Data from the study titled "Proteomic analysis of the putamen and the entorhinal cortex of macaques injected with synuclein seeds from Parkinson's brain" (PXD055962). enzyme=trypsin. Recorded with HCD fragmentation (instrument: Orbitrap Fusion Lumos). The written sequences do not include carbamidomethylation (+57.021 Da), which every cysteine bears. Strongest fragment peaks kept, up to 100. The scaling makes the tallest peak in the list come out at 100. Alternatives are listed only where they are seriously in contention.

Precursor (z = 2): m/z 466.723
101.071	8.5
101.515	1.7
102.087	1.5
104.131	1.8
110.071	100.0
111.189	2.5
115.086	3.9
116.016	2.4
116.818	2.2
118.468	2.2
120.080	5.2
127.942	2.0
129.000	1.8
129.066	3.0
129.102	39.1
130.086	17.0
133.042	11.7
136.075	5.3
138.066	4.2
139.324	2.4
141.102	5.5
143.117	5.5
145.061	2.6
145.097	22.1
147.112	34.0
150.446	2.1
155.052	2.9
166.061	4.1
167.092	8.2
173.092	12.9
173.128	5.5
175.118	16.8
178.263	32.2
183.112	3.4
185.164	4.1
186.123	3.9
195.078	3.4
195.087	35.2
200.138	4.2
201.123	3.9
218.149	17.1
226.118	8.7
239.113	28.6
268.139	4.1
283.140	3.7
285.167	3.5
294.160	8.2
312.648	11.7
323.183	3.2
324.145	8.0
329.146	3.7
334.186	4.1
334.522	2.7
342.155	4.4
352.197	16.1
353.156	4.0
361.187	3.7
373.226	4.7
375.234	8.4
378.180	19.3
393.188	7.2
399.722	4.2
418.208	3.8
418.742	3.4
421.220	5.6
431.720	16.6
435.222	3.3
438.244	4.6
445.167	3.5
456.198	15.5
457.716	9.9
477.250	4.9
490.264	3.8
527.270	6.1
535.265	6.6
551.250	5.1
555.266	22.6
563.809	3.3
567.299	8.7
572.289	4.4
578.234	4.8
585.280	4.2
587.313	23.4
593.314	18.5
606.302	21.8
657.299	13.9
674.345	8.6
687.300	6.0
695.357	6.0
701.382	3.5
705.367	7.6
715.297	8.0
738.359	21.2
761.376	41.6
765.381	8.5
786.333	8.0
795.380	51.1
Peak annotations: 147.112 = y1 +K, 218.149 = y2 +A, 378.180 = y3 +C, 477.250 = y4 +V, 738.359 = y6 +FN, 795.380 = y7 +G, 195.087 = b2 +HG, 342.155 = b3 +F, 456.198 = b4 +N, 555.266 = b5 +V, 715.297 = b6 +C, 786.333 = b7 +A, 129.102 = y1-H2O, 130.086 = y1-NH3, 200.138 = y2-H2O, 201.123 = y2-NH3, 324.145 = b3-H2O, 167.092 = a2, 527.270 = a5, 687.300 = a6, 457.716 = p-H2O 2+, 361.187 = internal-FNV, 418.208 = internal-GFNV, 110.071 = immonium H, 120.080 = immonium F, 133.042 = immonium C(cam)
Assignment: HGFNVCAK (confidence 99%)
Modified residues: only the fixed ones
Chemical formula: C40H61N13O11S
Share of listed intensity explained: 47%
Bonds covered: 7 of 7
Protein match: Solute carrier family 12 member 5 (SLC12A5, A0A2I3ME82)
Residues: 320-327
Measured neutral mass: 931.431 Da
Residues the ladder does not order: none